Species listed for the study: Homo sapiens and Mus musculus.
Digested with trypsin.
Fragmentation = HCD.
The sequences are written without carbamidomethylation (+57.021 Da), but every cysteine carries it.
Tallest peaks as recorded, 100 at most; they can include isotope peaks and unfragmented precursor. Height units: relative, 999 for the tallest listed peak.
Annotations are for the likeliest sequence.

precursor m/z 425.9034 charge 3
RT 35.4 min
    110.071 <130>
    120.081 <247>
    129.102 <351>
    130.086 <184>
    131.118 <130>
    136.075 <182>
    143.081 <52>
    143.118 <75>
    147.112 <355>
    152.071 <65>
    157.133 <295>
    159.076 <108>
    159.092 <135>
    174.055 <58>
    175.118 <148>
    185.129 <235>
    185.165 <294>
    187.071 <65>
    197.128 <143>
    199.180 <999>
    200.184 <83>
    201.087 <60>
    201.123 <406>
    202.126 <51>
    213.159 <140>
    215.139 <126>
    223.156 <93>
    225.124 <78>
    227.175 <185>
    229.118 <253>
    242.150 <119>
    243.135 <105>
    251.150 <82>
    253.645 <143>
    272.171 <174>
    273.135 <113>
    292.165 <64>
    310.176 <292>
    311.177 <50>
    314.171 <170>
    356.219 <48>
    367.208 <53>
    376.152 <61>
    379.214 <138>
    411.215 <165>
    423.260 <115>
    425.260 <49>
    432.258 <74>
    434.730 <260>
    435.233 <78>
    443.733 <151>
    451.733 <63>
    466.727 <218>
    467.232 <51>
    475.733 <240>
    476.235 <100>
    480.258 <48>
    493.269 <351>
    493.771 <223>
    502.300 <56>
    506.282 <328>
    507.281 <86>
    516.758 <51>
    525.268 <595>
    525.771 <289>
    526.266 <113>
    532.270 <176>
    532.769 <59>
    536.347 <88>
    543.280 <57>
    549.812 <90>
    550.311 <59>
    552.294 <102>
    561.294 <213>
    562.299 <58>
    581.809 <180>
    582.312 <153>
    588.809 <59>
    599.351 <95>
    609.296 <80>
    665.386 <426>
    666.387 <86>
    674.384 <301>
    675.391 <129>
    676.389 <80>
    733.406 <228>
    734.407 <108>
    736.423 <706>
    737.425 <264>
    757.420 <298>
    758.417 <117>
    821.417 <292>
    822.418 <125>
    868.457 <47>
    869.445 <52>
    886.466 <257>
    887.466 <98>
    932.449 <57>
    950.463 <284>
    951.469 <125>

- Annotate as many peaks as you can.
  m/z 147.112: y1
m/z 432.258: y3
m/z 561.294: y4
m/z 674.384: y5
m/z 821.417: y6
m/z 411.215: y6(2+)
m/z 950.463: y7
m/z 475.733: y7(2+)
m/z 525.268: y8(2+)
m/z 581.809: y9(2+)
m/z 227.175: b2
m/z 129.102: y1-H2O
m/z 130.086: y1-NH3
m/z 543.280: y4-H2O
m/z 757.420: y6-CH4SO
m/z 379.214: y6-CH4SO(2+)
m/z 886.466: y7-CH4SO
m/z 932.449: y7-H2O
m/z 443.733: y7-CH4SO(2+)
m/z 466.727: y7-H2O(2+)
m/z 493.269: y8-CH4SO(2+)
m/z 516.758: y8-NH3(2+)
m/z 549.812: y9-CH4SO(2+)
m/z 199.180: a2
m/z 376.152: internal VEM(ox)
m/z 200.184: a2 M+1
m/z 467.232: y7-H2O(2+) M+1
m/z 476.235: y7(2+) M+1
m/z 493.771: y8-CH4SO(2+) M+1
m/z 525.771: y8(2+) M+1
m/z 550.311: y9-CH4SO(2+) M+1
m/z 562.299: y4 M+1
m/z 582.312: y9(2+) M+1
m/z 675.391: y5 M+1
m/z 676.389: y5 M+2
m/z 758.417: y6-CH4SO M+1
m/z 822.418: y6 M+1
m/z 887.466: y7-CH4SO M+1
m/z 951.469: y7 M+1

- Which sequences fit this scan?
  LIVEM(ox)LEREK
Confidence: secure, 99%

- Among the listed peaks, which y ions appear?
  y1, y3, y4, y5, y6, y7, y8 and y9.